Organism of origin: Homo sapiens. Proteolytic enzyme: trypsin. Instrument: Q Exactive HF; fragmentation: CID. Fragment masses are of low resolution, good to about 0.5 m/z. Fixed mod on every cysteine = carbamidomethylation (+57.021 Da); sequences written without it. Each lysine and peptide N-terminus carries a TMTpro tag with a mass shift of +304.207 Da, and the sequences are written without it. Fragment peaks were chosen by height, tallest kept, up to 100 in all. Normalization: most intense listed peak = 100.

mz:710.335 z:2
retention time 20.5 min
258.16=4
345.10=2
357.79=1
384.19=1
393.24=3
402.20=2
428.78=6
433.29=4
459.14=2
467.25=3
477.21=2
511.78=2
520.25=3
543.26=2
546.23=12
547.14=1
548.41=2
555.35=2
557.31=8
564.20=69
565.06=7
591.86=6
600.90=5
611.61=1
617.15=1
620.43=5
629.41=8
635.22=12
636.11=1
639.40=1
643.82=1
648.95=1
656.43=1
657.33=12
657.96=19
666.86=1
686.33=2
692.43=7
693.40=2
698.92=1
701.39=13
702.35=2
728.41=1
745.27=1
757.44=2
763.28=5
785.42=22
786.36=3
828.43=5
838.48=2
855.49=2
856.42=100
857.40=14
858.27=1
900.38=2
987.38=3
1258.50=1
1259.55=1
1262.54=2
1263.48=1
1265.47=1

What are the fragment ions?
467.25 (y5) | 564.20 (y6) | 635.22 (y7) | 763.28 (y9) | 900.38 (y10) | 987.38 (y11) | 433.29 (b1) | 520.25 (b2) | 657.33 (b3) | 785.42 (b5) | 856.42 (b6) | 428.78 (b6(2+)) | 557.31 (b8(2+)) | 600.90 (b9(2+)) | 657.96 (b11(2+)) | 546.23 (y6-18) | 838.48 (b6-18) | 629.41 (a3) | 828.43 (a6) | 701.39 (precursor-18(2+)) | 547.14 (y6-18 isotope) | 565.06 (y6 isotope) | 636.11 (y7 isotope) | 786.36 (b5 isotope) | 857.40 (b6 isotope)

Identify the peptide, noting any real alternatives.
QSHGAAPCSGGS (confidence 0.99)

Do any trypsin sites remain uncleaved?
No missed sites.

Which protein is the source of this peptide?
Protein S100-A7A (S100A7A, Q86SG5), residues 89 to 100; number of other genes with the same peptide: 1.

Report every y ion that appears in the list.
y5, y6, y7, y9, y10 and y11.

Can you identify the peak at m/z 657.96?
The ion observed at m/z 657.96 is b11(2+). It represents the first 11 residues (QSHGAAPCSGG), charge 2+.